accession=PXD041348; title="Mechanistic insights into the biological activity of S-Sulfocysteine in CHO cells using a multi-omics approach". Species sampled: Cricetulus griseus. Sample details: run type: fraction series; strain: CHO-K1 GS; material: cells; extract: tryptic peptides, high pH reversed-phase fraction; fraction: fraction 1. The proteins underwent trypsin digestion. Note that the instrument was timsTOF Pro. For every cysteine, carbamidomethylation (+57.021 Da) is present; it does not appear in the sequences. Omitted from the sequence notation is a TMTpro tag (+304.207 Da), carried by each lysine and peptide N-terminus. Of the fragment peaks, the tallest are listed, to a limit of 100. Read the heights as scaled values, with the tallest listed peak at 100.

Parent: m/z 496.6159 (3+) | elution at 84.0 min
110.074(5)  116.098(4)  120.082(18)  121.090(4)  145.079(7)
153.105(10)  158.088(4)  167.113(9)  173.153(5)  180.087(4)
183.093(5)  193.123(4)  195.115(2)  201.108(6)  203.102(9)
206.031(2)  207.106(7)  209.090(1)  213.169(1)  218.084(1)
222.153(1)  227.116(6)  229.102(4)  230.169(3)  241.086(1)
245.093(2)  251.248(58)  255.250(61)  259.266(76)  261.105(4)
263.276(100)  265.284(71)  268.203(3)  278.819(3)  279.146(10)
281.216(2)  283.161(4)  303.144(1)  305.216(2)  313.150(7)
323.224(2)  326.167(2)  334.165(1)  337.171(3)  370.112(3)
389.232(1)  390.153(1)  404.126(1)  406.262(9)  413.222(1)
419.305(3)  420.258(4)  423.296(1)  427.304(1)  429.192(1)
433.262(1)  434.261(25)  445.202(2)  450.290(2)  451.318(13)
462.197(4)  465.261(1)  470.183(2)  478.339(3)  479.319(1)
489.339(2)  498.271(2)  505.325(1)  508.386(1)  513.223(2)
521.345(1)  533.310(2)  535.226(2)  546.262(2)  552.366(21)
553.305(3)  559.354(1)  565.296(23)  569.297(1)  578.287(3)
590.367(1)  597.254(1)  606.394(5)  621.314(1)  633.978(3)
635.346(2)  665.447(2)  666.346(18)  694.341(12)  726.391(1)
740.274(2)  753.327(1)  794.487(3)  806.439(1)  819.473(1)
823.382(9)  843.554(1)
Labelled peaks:
* 305.216 = intact tag
* 389.232 = y4-NH3++
* 406.262 = a1
* 434.261 = b1
* 451.318 = y1
* 552.366 = y2
* 565.296 = b2
* 665.447 = y3
* 666.346 = a3
* 694.341 = b3
* 794.487 = y4
* 823.382 = b4
Possible peptides:
* EMEEITK - 0.99
Formula: C52[13C]14H112N10[15N]4O21S | Calculated monoisotopic mass: 1486.8198 Da | Intensity explained: 18% | Backbone bonds with an ion: 6 of 6 | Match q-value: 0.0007 | Precursor neutral mass: 1486.826 Da